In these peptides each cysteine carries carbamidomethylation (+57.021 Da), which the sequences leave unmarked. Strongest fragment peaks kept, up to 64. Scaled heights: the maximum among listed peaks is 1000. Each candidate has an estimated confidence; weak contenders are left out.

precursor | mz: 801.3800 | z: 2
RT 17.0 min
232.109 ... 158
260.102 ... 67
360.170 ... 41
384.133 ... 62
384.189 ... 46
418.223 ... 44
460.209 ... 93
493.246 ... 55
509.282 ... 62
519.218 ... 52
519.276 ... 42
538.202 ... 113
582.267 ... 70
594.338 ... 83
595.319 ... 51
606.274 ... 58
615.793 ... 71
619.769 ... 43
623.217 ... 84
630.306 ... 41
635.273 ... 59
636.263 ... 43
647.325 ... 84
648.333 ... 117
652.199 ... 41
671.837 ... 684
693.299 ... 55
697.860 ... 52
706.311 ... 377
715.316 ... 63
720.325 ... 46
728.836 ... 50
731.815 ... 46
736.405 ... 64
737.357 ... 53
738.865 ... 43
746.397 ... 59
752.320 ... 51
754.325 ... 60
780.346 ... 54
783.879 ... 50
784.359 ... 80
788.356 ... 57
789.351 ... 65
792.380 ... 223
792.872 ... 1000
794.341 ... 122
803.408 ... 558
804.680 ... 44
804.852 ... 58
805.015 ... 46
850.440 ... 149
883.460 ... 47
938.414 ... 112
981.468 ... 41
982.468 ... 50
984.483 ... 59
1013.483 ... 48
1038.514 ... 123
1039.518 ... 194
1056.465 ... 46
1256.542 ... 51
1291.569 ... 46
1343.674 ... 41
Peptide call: QMPNFTHVQTSPSK
Assignment confidence: very high
Precursor error: -13.3 ppm
Explained intensity: 40%
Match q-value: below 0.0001
Residues whose order the peaks leave open: P3-F5, S11-K14
Annotation:
232.109 ... 158 <a2>
260.102 ... 67 <b2>
360.170 ... 41 <?>
384.133 ... 62 <?>
384.189 ... 46 <?>
418.223 ... 44 <y4>
460.209 ... 93 <?>
493.246 ... 55 <?>
509.282 ... 62 <?>
519.218 ... 52 <?>
519.276 ... 42 <y5>
538.202 ... 113 <?>
582.267 ... 70 <?>
594.338 ... 83 <?>
595.319 ... 51 <?>
606.274 ... 58 <?>
615.793 ... 71 <?>
619.769 ... 43 <?>
623.217 ... 84 <?>
630.306 ... 41 <y6-17>
635.273 ... 59 <?>
636.263 ... 43 <?>
647.325 ... 84 <y6>
648.333 ... 117 <?>
652.199 ... 41 <?>
671.837 ... 684 <y12(2+)>
693.299 ... 55 <?>
697.860 ... 52 <?>
706.311 ... 377 <?>
715.316 ... 63 <?>
720.325 ... 46 <?>
728.836 ... 50 <y13-17(2+)>
731.815 ... 46 <?>
736.405 ... 64 <?>
737.357 ... 53 <y13(2+)>
738.865 ... 43 <?>
746.397 ... 59 <y7>
752.320 ... 51 <?>
754.325 ... 60 <?>
780.346 ... 54 <?>
783.879 ... 50 <?>
784.359 ... 80 <?>
788.356 ... 57 <?>
789.351 ... 65 <?>
792.380 ... 223 <p-18(2+)>
792.872 ... 1000 <p-17(2+)>
794.341 ... 122 <?>
803.408 ... 558 <?>
804.680 ... 44 <?>
804.852 ... 58 <?>
805.015 ... 46 <?>
850.440 ... 149 <?>
883.460 ... 47 <y8>
938.414 ... 112 <b8-17>
981.468 ... 41 <?>
982.468 ... 50 <?>
984.483 ... 59 <y9>
1013.483 ... 48 <?>
1038.514 ... 123 <?>
1039.518 ... 194 <?>
1056.465 ... 46 <?>
1256.542 ... 51 <?>
1291.569 ... 46 <?>
1343.674 ... 41 <?>

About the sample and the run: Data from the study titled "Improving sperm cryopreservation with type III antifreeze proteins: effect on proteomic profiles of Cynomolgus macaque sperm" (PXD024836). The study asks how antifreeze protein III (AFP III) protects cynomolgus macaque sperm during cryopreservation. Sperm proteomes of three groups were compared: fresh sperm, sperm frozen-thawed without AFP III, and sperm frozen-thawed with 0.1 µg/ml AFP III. Sample details: organism: Macaca fascicularis; material: sperm. Proteins were digested with trypsin. The measurements were made on timsTOF Pro.